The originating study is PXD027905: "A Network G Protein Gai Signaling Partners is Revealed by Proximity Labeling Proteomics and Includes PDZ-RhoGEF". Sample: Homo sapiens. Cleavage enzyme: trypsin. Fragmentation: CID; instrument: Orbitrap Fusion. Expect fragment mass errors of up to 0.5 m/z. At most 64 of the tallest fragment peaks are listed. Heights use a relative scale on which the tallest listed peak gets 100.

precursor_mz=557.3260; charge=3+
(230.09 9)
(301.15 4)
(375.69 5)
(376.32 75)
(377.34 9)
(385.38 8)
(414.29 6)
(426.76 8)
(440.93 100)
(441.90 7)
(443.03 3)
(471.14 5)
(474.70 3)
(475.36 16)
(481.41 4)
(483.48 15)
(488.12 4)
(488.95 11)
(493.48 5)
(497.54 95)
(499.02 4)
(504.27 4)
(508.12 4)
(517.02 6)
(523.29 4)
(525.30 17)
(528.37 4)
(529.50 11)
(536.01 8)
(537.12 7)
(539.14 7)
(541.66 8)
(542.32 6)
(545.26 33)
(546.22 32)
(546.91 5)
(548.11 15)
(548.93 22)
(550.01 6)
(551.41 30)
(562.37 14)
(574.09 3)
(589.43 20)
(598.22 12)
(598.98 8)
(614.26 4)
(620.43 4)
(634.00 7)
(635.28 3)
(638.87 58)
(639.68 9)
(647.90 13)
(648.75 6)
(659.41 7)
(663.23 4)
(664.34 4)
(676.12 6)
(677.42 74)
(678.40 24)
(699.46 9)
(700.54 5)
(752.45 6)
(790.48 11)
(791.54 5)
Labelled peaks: 376.32 is y1; 475.36 is y2; 562.37 is y3; 677.42 is y4; 790.48 is y5; 525.30 is b2; 752.45 is b4; 440.93 is b5^2; 497.54 is b6^2; 598.22 is b8^2; 647.90 is b9^2; 659.41 is y4-H2O; 620.43 is b3-H2O; 589.43 is b8-H2O^2; 638.87 is b9-H2O^2; 551.41 is precursor-H2O^3; 377.34 is y1 M+1; 678.40 is y4 M+1; 791.54 is y5 M+1
Candidate: [TMT6plex]-H[Carbamidomethyl]TLNQIDSVK[TMT6plex]
Confidence: likely, 75%
Observed mass: 1668.956 Da